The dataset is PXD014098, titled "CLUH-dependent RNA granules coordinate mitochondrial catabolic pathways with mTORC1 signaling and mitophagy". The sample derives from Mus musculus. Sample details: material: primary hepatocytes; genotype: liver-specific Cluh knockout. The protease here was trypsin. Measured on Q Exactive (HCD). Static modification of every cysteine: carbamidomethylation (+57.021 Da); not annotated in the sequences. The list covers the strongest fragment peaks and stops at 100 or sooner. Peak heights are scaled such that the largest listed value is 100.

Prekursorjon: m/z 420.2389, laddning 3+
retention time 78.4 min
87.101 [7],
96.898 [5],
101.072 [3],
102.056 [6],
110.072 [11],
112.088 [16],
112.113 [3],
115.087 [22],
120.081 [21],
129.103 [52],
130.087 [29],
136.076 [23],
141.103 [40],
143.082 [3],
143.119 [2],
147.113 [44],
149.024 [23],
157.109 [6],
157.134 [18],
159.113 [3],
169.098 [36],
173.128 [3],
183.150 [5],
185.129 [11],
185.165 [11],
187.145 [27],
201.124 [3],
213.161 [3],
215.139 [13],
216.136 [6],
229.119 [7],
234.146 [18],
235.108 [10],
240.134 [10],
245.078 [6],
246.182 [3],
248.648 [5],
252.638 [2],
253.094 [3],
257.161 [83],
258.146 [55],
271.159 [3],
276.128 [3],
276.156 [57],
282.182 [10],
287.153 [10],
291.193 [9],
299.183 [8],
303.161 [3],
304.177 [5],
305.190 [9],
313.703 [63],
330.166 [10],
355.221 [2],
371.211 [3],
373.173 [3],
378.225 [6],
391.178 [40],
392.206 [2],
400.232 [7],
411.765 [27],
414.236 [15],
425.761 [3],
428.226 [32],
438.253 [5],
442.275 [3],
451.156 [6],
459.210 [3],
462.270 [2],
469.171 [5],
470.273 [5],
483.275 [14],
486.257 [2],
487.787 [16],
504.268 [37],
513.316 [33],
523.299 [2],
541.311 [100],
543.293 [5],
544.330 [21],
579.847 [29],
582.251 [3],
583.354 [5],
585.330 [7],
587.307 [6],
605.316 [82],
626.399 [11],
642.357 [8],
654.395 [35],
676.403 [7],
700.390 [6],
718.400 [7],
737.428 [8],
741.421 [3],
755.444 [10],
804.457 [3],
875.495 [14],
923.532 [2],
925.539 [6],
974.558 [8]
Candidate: AARELLTLDEK 99%
Modified residues: none
Molecular formula: C54H95N15O19
Calculated mass: 1257.6929 Da
Intensity explained: 53%
Cleavages seen: 8 of 10
Species: Mus musculus
Neutral mass: 1257.695 Da
Labelled peaks: 102.056 immonium E, 112.088 immonium R-NH3, 115.087 a2+, 129.103 y1-H2O+, 130.087 y1-NH3+, 143.082 b2+, 147.113 y1+, 187.145 int LT-CO, 201.124 int LD-CO, 215.139 int LT, 229.119 int LD, 245.078 int DE, 252.638 y4++, 258.146 y2-H2O+, 271.159 b5++, 276.156 y2+, 299.183 b3+, 303.161 y5++, 330.166 int TLD, 373.173 y3-H2O+, 378.225 b7++, 400.232 a4+, 414.236 prec-H2O+++, 425.761 b8-H2O++, 428.226 b4+, 459.210 int TLDE, 470.273 int AREL, 483.275 b9-H2O++, 486.257 y4-H2O+, 504.268 y4+, 513.316 a5+, 523.299 b5-H2O+, 541.311 b5+, 585.330 y10-H2O++, 587.307 y5-H2O+, 605.316 y5+, 626.399 a6+, 654.395 b6+, 700.390 y6-H2O+, 718.400 y6+, 737.428 b7-H2O+, 755.444 b7+